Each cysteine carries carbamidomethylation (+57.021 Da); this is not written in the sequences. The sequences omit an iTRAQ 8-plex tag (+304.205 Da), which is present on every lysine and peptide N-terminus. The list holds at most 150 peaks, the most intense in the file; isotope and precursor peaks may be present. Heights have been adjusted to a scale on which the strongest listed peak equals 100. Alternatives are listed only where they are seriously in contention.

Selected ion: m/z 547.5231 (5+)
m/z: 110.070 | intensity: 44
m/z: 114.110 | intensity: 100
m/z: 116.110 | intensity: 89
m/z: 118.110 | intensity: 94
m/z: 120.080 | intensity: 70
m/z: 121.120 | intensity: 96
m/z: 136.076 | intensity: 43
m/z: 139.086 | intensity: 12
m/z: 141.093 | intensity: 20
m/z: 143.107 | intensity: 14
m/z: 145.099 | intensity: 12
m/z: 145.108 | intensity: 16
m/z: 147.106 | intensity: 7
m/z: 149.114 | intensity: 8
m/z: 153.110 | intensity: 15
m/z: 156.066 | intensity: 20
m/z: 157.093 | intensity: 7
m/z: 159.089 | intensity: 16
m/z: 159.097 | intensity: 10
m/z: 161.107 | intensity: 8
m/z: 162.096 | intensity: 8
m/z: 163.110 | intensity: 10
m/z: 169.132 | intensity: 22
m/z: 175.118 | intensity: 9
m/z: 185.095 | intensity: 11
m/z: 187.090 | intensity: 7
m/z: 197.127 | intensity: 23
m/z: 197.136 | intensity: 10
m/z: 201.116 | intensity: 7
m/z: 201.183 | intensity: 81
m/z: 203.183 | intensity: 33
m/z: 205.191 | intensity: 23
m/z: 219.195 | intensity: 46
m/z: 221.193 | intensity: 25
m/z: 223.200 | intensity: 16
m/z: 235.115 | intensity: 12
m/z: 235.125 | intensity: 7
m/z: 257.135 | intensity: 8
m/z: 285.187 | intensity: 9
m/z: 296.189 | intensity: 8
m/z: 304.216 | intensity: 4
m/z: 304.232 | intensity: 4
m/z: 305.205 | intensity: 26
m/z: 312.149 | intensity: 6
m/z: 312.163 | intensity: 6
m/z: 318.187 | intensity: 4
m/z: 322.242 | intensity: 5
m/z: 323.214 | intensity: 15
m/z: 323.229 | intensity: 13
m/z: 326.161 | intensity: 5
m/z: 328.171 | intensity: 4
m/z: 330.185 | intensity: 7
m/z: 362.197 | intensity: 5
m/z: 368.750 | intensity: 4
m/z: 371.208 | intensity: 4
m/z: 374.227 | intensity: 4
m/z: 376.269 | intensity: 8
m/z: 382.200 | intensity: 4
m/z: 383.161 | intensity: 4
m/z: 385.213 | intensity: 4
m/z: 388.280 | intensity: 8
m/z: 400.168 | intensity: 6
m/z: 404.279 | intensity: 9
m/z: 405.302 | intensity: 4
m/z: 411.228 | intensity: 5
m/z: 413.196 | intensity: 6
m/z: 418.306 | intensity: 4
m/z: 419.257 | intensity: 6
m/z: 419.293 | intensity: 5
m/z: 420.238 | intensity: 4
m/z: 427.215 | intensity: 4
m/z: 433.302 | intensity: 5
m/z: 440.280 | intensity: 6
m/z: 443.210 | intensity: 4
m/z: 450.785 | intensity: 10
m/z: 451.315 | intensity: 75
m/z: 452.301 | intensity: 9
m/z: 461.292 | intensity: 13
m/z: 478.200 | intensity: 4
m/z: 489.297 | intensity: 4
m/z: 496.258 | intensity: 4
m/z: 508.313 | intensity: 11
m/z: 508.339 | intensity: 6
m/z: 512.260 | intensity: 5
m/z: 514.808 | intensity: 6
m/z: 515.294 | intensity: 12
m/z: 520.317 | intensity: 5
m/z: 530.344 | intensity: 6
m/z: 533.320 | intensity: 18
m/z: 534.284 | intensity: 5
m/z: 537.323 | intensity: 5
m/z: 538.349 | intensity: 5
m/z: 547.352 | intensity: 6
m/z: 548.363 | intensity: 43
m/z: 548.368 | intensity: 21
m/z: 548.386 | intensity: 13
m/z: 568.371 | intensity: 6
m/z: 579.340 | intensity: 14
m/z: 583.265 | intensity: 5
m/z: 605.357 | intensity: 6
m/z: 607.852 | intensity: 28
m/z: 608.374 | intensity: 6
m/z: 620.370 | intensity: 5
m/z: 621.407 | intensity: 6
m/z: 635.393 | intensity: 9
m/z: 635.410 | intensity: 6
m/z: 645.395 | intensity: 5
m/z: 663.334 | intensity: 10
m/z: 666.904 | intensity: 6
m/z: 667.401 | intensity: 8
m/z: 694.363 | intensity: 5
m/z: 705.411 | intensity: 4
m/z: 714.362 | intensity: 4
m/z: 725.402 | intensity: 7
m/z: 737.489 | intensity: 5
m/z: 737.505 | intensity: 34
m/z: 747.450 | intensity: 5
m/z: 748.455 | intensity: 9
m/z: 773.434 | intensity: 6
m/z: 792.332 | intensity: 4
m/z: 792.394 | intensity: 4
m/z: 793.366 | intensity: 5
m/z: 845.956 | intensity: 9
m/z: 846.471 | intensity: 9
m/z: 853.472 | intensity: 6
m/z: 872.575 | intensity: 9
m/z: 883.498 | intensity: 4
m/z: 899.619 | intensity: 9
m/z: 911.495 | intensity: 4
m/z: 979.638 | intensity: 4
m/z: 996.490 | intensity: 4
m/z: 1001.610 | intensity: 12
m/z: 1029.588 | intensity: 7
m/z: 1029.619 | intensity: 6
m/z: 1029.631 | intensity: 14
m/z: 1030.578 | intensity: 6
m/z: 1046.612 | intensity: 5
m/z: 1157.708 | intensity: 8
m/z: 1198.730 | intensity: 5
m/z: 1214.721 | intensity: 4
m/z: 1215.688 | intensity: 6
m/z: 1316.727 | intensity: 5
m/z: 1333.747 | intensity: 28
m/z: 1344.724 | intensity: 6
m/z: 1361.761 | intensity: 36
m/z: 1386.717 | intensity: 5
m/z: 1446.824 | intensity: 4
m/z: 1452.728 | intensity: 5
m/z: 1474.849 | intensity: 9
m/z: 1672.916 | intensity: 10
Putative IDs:
* KYEQGFITDPVVLSPK: 0.99
Chemical formula: C106[13C]21H205N28[15N]3O34
Calculated mass: 2732.5881 Da
Error: -3.3 ppm
Bonds covered: 10 of 15
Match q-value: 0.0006
Protein match: Inosine-5'-monophosphate dehydrogenase (IMPDH2, A0ABI8ASS7)
Organism: Felis catus
Neutral mass: 2732.579 Da
Ions assigned: tag reporter at 114.110, tag reporter at 116.110, tag reporter at 118.110, tag reporter at 121.120, immonium Y at 136.076, int. ITDP at 427.215, b(2)(2+) at 450.785, y(1) at 451.315, b(4)(2+) at 579.340, b(5)(2+) at 607.852, y(3) at 635.410, b(1) at 737.505, b(9)(2+) at 845.956, a(2) at 872.575, a(3) at 1001.610, b(3) at 1029.619, b(6)-NH3 at 1344.724, b(6) at 1361.761, b(7) at 1474.849, b(9)-H2O at 1672.916

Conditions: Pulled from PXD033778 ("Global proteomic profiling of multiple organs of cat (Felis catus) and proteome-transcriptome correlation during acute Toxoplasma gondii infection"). The sample material stems from Felis catus. Recorded for this sample: time: 7 days post-infection. The peptides result from digestion with trypsin. The instrument in this experiment was TripleTOF 5600.